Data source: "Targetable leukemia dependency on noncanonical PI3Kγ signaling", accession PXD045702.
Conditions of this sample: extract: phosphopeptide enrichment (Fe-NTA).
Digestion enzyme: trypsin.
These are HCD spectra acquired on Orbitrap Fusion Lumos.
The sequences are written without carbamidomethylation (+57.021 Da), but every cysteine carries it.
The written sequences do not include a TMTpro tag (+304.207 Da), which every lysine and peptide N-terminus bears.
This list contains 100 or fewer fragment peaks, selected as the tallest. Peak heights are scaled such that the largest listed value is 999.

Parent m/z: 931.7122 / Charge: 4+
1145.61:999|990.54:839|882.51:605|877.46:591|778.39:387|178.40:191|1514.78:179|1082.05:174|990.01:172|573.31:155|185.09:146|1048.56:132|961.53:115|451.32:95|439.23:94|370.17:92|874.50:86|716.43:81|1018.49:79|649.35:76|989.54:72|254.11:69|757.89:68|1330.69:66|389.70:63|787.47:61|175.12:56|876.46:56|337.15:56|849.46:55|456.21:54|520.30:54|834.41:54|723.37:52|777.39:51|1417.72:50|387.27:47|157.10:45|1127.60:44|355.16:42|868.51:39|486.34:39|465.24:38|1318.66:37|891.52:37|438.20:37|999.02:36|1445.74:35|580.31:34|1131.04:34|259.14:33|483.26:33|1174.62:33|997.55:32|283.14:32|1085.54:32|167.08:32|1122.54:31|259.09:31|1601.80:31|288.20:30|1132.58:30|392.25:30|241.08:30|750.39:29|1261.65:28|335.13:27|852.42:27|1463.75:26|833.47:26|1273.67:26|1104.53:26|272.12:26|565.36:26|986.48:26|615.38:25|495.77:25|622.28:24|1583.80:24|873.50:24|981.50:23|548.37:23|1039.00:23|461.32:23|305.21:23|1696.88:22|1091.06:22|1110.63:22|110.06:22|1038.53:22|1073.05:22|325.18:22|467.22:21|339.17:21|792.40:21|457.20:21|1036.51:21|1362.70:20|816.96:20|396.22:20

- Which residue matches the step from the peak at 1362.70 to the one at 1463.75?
  The step is 101.05; threonine (T) has residue mass 101.05 and matches it.

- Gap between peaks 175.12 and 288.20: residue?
  Here the gap is 113.08, a match for leucine or isoleucine (L/I) with its residue mass of 113.08.

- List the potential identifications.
  SQEEVLPSSTTPSPGGALS(ph)PSGQPSSSATEVVLR [probable, 95%] or SQEEVLPSSTTPS(ph)PGGALSPSGQPSSSATEVVLR [outside chance, 5%]
The site of the modification is ambiguous.

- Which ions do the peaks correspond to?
    1145.61 y11
  990.54 b6
  877.46 b5
  778.39 b4
  1514.78 y15
  1082.05 y23-H3PO4²⁺
  990.01 y21-H3PO4²⁺
  573.31 y11²⁺
  185.09 internal PS
  1048.56 y10
  961.53 y9
  370.17 internal PSGQ
  874.50 y8
  716.43 y6
  649.35 b3
  254.11 internal PSS-H2O
  757.89 y15²⁺
  1330.69 y13
  787.47 y7
  175.12 y1
  849.46 a5
  520.30 b2
  1417.72 y14
  387.27 y3
  157.10 internal PS-CO
  1127.60 y11-H2O
  486.34 y4
  1318.66 y28-H3PO4²⁺
  1445.74 b11-H2O
  1131.04 y23²⁺
  1174.62 b8
  283.14 internal GQP
  167.08 internal PS-H2O
  259.09 internal EE
  288.20 y2
  1132.58 y24-H3PO4²⁺
  392.25 b1
  241.08 internal EE-H2O
  750.39 a4
  1261.65 b9
  1463.75 b11
  1273.67 y12
  272.12 internal PSS
  615.38 y5
  1583.80 y16-H3PO4
  1039.00 y21²⁺
  305.21 cleaved tag
  1696.88 y17-H3PO4
  467.22 internal PSGQP
  339.17 internal PSPG
  792.40 y16-H3PO4²⁺
  1362.70 b10
  396.22 internal PGGAL